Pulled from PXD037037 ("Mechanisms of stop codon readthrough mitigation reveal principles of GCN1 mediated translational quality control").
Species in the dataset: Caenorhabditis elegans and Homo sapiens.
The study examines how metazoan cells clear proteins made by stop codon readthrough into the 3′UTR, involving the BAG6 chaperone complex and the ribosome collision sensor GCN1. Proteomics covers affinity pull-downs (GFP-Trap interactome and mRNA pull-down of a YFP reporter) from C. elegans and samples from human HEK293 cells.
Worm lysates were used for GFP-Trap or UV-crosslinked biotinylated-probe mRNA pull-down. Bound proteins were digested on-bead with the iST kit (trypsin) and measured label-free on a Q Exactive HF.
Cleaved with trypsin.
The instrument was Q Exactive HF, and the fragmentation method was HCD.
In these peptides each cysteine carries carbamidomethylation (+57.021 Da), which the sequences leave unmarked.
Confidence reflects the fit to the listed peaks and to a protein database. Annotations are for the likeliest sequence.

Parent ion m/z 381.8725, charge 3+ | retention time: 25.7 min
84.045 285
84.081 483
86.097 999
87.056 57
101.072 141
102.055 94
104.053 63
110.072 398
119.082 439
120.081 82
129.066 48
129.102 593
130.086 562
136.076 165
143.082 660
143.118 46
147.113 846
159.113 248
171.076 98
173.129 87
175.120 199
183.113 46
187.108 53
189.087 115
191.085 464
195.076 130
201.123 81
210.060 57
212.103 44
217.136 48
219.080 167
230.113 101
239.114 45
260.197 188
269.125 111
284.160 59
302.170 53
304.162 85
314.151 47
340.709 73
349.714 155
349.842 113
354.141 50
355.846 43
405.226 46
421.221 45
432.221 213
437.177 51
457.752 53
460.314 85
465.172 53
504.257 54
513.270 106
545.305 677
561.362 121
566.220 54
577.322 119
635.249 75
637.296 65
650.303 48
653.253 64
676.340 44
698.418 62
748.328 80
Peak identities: 147.113 is y1; 260.197 is y2; 460.314 is y4; 561.362 is y5; 698.418 is y6; 349.714 is y6^2+; 457.752 is y8^2+; 230.113 is b2; 129.102 is y1-H2O; 130.086 is y1-NH3; 340.709 is y6-H2O^2+; 405.226 is y7-H2O^2+; 513.270 is y9-NH3^2+; 212.103 is b2-H2O; 566.220 is b5-NH3; 284.160 is TSL-H2O internal; 302.170 is TSL internal; 354.141 is SEH internal; 84.045 is Imm-E-H2O; 84.081 is Imm-K-NH3; 86.097 is Imm-L/I; 101.072 is Imm-Q; 102.055 is Imm-E; 110.072 is Imm-H
Rank 1: TQSEHTSLLK - 0.99
Chemical formula: C48H82N14O18
Calculated mass: 1142.5932 Da
Precursor error: +2.2 ppm
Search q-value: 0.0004
Organism: Caenorhabditis elegans
Measured neutral mass: 1142.596 Da